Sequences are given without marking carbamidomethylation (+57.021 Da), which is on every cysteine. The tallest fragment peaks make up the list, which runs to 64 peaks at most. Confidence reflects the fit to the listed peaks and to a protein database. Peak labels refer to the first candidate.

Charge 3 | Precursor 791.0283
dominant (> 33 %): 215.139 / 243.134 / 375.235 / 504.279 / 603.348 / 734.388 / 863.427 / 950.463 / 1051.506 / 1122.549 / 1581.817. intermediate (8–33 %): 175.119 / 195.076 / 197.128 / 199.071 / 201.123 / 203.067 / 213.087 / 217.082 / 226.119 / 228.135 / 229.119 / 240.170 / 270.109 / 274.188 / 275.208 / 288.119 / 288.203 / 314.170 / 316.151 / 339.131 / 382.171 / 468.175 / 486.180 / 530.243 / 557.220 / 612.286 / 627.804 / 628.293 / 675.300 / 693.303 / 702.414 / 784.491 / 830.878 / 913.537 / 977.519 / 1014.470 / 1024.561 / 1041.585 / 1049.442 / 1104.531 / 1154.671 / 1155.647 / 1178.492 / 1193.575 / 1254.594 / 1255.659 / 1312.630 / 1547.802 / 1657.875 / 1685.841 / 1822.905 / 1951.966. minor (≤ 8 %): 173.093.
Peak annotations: 175.119 y1 +R; 288.203 y2 +L; 375.235 y3 +S; 504.279 y4 +E; 603.348 y5 +V; 734.388 y6 +M; 863.427 y7 +E; 950.463 y8 +S; 1051.506 y9 +T; 1122.549 y10 +A; 1193.575 y11 +A; 243.134 b2 +LE; 314.170 b3 +A; 530.243 b5 +TD; 693.303 b6 +Y; 1049.442 b10; 1178.492 b11 +E; 1104.531 y10-18; 830.878 y16-18^2; 675.300 b6-18; 215.139 a2; 173.093 int(AT); 199.071 int(TD-18); 201.123 int(SL); 213.087 int(PD); 217.082 int(TD); 229.119 int(VE); 270.109 int(PDG); 288.119 int(ATD); 316.151 int(VES); 486.180 int(PDGSE); 557.220 int(PDGSEA)
Peptide: LEATDYPDGSEAATSEMVESLR
Estimated confidence: firm
Alternative assignments: none found
Mods: none
Elemental formula: C98H155N25O41S
Calculated monoisotopic mass: 2370.0533 Da
Mass error: +4.1 ppm
Matched intensity: 69%
Bond coverage: 16 of 21
Protein: 2-methylcitrate dehydratase (BJF96_g2547, A0A444RX95)
Residues: 432-453
Organism: Verticillium dahliae
Order taken from the database: L1-E2, T4-D5, P7-S10

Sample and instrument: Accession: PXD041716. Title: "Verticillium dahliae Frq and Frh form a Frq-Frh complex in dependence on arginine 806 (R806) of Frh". Material from Verticillium dahliae JR2 was analysed. Experimental condition: strain: JR2; material: mycelium; medium: simulated xylem medium; time: 2 days; extract: GFP pull-down eluate. Digestion was done with trypsin. Instrument of acquisition: Q Exactive HF. Multiply charged fragments may be listed at their singly charged m/z, since the data were charge-deconvoluted.